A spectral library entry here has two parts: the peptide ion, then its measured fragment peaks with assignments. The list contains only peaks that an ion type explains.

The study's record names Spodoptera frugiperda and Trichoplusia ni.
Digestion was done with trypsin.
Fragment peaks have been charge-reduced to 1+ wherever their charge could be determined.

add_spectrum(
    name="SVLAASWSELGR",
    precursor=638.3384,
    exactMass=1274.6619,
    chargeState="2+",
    mz_values=[159.113, 175.120, 185.129, 187.108, 232.140, 282.182, 300.192, 345.225, 371.231, 474.264, 561.301, 747.379, 834.411, 905.448, 976.489, 1089.578],
    intensity_values=[365, 63, 171, 390, 44, 47, 288, 45, 40, 54, 208, 314, 901, 999, 983, 550],
    label=["a2", "y1", "int(LA)", "b2", "y2", "b3-H2O", "b3", "y3", "b4", "y4", "y5", "y6", "y7", "y8", "y9", "y10"]
)
Assignment confidence: 0.99

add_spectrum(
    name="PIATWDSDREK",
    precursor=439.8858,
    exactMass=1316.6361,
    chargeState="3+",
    mz_values=[129.102, 130.086, 145.097, 147.113, 157.134, 159.092, 173.092, 183.150, 185.128, 211.144, 216.632, 260.140, 282.182, 288.134, 302.114, 317.662, 383.228, 432.254, 459.210, 459.701, 545.254, 547.286, 610.805, 617.296, 634.317, 731.336, 732.323, 749.343, 935.422, 1036.470, 1107.509],
    intensity_values=[246, 81, 116, 185, 46, 434, 91, 752, 148, 224, 36, 165, 140, 67, 32, 107, 86, 247, 73, 105, 54, 126, 44, 37, 629, 133, 39, 999, 742, 540, 431],
    label=["y1-H2O", "y1-NH3", "int(AT-CO)", "y1", "int(IA-CO)", "immonium W", "int(AT)", "a2", "int(IA)", "b2", "y3^2", "int(TW-CO)", "b3", "int(TW)", "int(WD)", "y5^2", "b4", "y3", "y7-H2O^2", "y7-NH3^2", "y9-H2O^2", "y4", "y10^2", "y5-NH3", "y5", "y6-H2O", "y6-NH3", "y6", "y7", "y8", "y9"]
)
Assignment confidence: 0.99

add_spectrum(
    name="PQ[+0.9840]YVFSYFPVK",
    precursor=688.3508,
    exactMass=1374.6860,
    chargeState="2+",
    mz_values=[120.081, 129.103, 130.086, 136.076, 147.113, 169.134, 197.128, 199.108, 227.103, 245.131, 343.235, 390.167, 489.237, 490.304, 740.396, 887.465, 986.531, 1149.603, 1278.646],
    intensity_values=[304, 54, 37, 98, 256, 73, 90, 585, 999, 56, 791, 688, 97, 228, 106, 790, 258, 609, 191],
    label=["immonium F", "y1-H2O", "y1-NH3", "immonium Y", "y1", "int(PV-CO)", "int(PV)", "a2", "b2", "int(FP)", "y3", "b3", "b4", "y4", "y6", "y7", "y8", "y9", "y10"]
)
Assignment confidence: 0.99